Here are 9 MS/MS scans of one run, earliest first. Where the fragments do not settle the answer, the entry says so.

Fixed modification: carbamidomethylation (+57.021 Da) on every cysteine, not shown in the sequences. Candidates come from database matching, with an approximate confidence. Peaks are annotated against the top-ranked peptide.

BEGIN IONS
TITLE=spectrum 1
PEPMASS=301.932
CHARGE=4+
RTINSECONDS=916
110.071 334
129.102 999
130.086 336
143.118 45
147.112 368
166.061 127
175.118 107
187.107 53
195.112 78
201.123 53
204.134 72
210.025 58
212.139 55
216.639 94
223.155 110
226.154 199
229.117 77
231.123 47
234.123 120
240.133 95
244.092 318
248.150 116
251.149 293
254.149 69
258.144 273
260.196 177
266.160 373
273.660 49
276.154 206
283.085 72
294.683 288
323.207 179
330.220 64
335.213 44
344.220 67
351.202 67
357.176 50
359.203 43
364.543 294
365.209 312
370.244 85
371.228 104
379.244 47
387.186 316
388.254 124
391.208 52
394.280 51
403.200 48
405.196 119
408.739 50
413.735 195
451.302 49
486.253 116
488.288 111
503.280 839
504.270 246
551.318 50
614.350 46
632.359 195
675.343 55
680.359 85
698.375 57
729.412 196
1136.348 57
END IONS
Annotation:
110.071  imm(H)
129.102  y1-H2O
130.086  y1-NH3
147.112  y1
223.155  a2
251.149  b2
258.144  y2-H2O
273.660  y9++++
276.154  y2
323.207  KPP internal
364.543  y9+++
365.209  y6++
379.244  b3
387.186  y3-H2O
405.196  y3
413.735  y7++
451.302  KPPK internal
486.253  y4-H2O
504.270  y4
551.318  PPKVQ(deam) internal
614.350  y5-H2O
632.359  y5
680.359  PPKVQ(deam)E internal
729.412  y6
Best candidate: LHKPPKVQ(deam)EK
Match probability: 99%

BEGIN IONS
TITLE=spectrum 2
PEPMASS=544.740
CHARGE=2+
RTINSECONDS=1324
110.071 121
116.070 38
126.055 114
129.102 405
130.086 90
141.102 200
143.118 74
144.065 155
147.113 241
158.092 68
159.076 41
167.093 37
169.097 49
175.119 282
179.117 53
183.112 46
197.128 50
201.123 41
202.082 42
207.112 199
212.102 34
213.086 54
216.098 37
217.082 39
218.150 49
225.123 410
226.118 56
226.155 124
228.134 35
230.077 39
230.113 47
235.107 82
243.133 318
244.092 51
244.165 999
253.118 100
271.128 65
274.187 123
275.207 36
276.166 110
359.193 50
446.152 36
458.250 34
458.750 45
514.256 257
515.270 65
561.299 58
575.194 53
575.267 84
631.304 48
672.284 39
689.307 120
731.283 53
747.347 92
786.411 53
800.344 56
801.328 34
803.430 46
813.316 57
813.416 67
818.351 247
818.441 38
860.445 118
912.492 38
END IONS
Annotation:
129.102  y1-H2O
130.086  y1-NH3
144.065  a1
147.113  y1
226.155  y2-H2O
243.133  a2
244.165  y2
253.118  b2-H2O
271.128  b2
359.193  y3
446.152  NSED internal
575.267  y5
672.284  y6-NH3
689.307  y6
800.344  y7-H2O
801.328  y7-NH3
818.351  y7
Best candidate: (ac)-EVENSEDPK
Match probability: 99%

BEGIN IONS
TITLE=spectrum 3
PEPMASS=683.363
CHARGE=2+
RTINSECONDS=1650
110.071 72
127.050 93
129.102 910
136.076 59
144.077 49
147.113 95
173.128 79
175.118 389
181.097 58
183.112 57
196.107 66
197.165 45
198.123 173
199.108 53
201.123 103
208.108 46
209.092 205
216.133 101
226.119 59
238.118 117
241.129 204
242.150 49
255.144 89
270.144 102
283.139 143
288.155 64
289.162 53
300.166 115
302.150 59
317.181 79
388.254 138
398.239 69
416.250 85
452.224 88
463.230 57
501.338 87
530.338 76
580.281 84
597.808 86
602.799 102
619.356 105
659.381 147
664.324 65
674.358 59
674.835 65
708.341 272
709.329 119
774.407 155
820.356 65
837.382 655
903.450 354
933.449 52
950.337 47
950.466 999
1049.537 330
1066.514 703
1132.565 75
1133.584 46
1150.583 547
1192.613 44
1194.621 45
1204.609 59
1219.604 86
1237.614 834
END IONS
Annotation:
136.076  imm(Y)
173.128  TV-CO internal
175.118  y1
183.112  TV-H2O internal
198.123  b2-H2O
199.108  b2-NH3
201.123  TV internal
216.133  b2
270.144  STV-H2O internal
288.155  STV internal
289.162  y2
317.181  b3
388.254  a4
398.239  b4-H2O
416.250  b4
452.224  y3
580.281  y4
674.358  precursor-H2O++
708.341  y5
820.356  y6-NH3
837.382  y6
950.466  y7
1049.537  y8
1132.565  y9-H2O
1150.583  y9
1219.604  y10-H2O
1237.614  y10
Best candidate: KSTVLQ(deam)QQYNR
Match probability: 60%
Also possible: KSTVLQQ(deam)QYNR [25%]
The site of the modification is ambiguous.

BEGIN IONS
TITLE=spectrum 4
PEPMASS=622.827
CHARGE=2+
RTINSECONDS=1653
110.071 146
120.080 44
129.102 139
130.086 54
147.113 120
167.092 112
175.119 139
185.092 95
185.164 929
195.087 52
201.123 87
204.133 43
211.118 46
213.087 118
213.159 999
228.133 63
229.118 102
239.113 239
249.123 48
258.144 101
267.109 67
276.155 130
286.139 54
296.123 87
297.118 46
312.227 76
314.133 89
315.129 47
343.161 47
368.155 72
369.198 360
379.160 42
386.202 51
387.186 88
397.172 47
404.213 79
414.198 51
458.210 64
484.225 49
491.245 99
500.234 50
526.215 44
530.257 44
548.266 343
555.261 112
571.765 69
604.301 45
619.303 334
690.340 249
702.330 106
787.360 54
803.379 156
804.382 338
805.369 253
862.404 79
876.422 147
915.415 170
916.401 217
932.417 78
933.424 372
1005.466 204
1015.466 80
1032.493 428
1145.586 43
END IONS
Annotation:
129.102  y1-H2O
130.086  y1-NH3
147.113  y1
185.164  a2
213.159  b2
228.133  VQ internal
258.144  y2-H2O
276.155  y2
312.227  b3
315.129  QN(deam)A internal
343.161  VQN(deam) internal
386.202  y3-H2O
387.186  y3-NH3
404.213  y3
414.198  VQN(deam)A internal
458.210  y9-H2O++
491.245  y4
530.257  y5-H2O
548.266  y5
619.303  y6
690.340  y7
787.360  y8-H2O
805.369  y8
915.415  y9-H2O
916.401  y9-NH3
933.424  y9
1015.466  y10-NH3
1032.493  y10
1145.586  y11
Best candidate: VLVQN(deam)AAGSQEK
Match probability: 60%
Also possible: VLVQ(deam)NAAGSQEK [40%]
The site of the modification is ambiguous.

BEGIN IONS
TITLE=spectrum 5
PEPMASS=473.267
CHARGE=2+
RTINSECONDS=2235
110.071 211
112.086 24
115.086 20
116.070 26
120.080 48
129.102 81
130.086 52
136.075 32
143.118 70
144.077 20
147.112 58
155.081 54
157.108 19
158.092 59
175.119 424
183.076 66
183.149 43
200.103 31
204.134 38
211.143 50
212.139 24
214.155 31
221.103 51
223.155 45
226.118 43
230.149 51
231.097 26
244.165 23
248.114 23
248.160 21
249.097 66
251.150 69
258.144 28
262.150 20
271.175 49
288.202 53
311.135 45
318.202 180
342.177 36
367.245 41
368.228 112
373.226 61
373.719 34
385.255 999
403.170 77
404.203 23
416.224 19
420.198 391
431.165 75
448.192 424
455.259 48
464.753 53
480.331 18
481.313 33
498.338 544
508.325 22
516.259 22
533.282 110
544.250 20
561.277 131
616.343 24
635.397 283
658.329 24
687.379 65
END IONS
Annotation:
110.071  imm(H)
112.086  imm(R-NH3)
155.081  a2
157.108  y1-H2O
158.092  y1-NH3
175.119  y1
183.076  b2
183.149  LP-CO internal
200.103  AQ internal
211.143  LP internal
223.155  HL-CO internal
251.150  HL internal
271.175  y2-NH3
288.202  y2
311.135  b3
318.202  y5++
367.245  y3-H2O
368.228  y3-NH3
373.719  y6-NH3++
385.255  y3
420.198  a4
431.165  b4-NH3
448.192  b4
464.753  precursor-NH3++
480.331  y4-H2O
481.313  y4-NH3
498.338  y4
533.282  a5
544.250  b5-NH3
561.277  b5
635.397  y5
658.329  b6
Best candidate: (pyro)-QAQHLPLR
Match probability: 99%

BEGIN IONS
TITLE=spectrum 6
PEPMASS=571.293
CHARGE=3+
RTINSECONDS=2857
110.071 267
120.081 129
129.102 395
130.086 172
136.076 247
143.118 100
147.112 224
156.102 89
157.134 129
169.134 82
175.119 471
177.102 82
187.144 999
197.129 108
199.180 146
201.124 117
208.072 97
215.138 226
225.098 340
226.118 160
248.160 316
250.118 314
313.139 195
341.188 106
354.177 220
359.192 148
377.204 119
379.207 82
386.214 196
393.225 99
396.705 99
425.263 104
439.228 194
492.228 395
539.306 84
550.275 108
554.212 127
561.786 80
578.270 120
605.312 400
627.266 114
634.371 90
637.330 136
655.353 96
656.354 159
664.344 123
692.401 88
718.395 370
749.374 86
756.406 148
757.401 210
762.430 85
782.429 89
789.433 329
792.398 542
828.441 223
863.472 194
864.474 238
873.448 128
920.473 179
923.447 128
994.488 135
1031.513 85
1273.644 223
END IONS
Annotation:
110.071  imm(H)
129.102  y1-H2O
130.086  y1-NH3
147.112  y1
187.144  a2
197.129  b2-H2O
201.124  LS internal
215.138  b2
225.098  SH internal
226.118  PQ internal
248.160  y2
354.177  PQQ internal
359.192  y3-H2O
377.204  y3
386.214  y7-H2O++
396.705  b7++
439.228  b4
492.228  y4
605.312  y5
637.330  y11++
664.344  b6
718.395  y6
749.374  y13++
789.433  y7
792.398  b7
920.473  y8
923.447  b8
994.488  b9
1031.513  y9-NH3
1273.644  y11
Best candidate: TLSHPQQMALLDQ(deam)TK
Match probability: 99%

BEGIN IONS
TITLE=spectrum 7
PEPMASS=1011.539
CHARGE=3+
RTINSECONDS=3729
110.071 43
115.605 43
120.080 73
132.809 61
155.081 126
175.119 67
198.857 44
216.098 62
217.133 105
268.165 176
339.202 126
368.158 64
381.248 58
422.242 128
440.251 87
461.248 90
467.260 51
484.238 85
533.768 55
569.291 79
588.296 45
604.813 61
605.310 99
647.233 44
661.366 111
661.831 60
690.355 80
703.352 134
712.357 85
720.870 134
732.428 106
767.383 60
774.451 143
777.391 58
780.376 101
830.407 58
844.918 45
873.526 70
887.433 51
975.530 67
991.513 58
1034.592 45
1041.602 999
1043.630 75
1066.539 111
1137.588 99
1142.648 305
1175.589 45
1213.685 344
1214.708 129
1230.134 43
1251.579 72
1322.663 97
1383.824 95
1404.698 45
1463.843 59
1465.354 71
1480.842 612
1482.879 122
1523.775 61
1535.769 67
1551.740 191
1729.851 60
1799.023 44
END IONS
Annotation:
110.071  imm(H)
120.080  imm(F)
155.081  PG internal
175.119  y1
216.098  NT internal
217.133  a2
268.165  PGL internal
339.202  PGLA internal
381.248  PAVI internal
440.251  PGLAT internal
461.248  y4
484.238  b9++
533.768  b10++
569.291  b11++
604.813  b12++
605.310  b12++ isotope
661.366  y6
661.831  b13++
703.352  b14-H2O++
712.357  b14++
732.428  y15-NH3++
767.383  b15-H2O++
774.451  y7
830.407  b8
844.918  b17-NH3++
873.526  y8
1041.602  y10
1066.539  b10
1137.588  b11
1142.648  y11
1213.685  y12
1322.663  b13
1463.843  y15-NH3
1480.842  y15
1523.775  a15
1551.740  b15
Best candidate: FPSNSPVTHVAANTQPGLATPAVITVTANR at M+1
Match probability: 90%

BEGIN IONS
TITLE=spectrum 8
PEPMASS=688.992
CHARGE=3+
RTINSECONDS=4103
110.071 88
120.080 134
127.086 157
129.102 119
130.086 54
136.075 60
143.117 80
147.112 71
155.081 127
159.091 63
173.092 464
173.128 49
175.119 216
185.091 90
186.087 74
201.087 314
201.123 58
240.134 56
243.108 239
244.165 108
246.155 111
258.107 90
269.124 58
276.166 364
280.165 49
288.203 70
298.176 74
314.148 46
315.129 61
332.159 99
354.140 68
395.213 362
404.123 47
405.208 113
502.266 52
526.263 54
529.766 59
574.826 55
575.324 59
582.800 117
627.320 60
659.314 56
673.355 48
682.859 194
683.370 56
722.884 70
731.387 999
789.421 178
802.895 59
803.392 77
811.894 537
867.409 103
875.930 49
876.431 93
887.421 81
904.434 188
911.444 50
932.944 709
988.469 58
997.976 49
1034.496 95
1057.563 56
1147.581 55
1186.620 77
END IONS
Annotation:
120.080  imm(F)
173.092  a2
173.128  SL-CO internal
175.119  y1
185.091  PS internal
201.087  b2
201.123  SL internal
258.107  b3
276.166  y2
280.165  PSL-H2O internal
298.176  PSL internal
315.129  b4
395.213  y6++
404.123  GGQ(deam)C internal
405.208  y3
526.263  y8++
582.800  y9++
659.314  y5-NH3
673.355  PSLLFD internal
682.859  y11++
731.387  y12++
789.421  y6
802.895  y13-NH3++
803.392  y13-NH3++ isotope
867.409  y14-NH3++
875.930  y14++
876.431  y14++ isotope
887.421  y7-NH3
932.944  y16++
988.469  y17-H2O++
1034.496  y8-NH3
1147.581  y9-NH3
Best candidate: AEGGQ(deam)CPSLLFDLRDETR
Match probability: 99%

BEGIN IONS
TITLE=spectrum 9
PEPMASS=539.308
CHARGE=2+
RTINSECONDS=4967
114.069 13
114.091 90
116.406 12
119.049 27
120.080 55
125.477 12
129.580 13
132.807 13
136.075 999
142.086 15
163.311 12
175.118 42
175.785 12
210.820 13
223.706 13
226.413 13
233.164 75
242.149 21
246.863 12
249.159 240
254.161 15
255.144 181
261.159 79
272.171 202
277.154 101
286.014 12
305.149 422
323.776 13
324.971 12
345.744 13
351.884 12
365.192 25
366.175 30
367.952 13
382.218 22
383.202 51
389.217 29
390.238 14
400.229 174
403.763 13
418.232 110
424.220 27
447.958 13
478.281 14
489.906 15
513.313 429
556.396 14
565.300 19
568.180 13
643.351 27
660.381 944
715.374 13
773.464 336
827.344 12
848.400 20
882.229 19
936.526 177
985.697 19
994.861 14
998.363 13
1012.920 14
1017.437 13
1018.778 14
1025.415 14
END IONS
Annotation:
114.091  a1
120.080  imm(F)
136.075  imm(Y)
142.086  b1
175.118  y1
233.164  LF-CO internal
242.149  LQ internal
254.161  y2-H2O
255.144  y2-NH3
261.159  LF internal
272.171  y2
277.154  a2
305.149  b2
382.218  y3-H2O
383.202  y3-NH3
389.217  FLQ internal
390.238  a3
400.229  y3
418.232  b3
424.220  YLF internal
513.313  y4
565.300  b4
643.351  y5-NH3
660.381  y5
773.464  y6
936.526  y7
Best candidate: (ac)-VYLFLQPR
Match probability: 99%

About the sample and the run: Species: Homo sapiens. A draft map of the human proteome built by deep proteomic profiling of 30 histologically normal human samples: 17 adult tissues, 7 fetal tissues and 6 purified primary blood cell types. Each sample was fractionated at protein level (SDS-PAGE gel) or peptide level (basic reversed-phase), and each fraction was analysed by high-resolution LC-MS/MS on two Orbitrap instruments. Recorded for this sample: clinical group: histologically normal; time: adult; material: platelets; extract: SDS-PAGE gel protein fractionation; method: gel fractionation, LTQ Orbitrap Elite; fraction: 05. Enzyme used for proteolysis: trypsin. For these spectra the fragmentation method was HCD.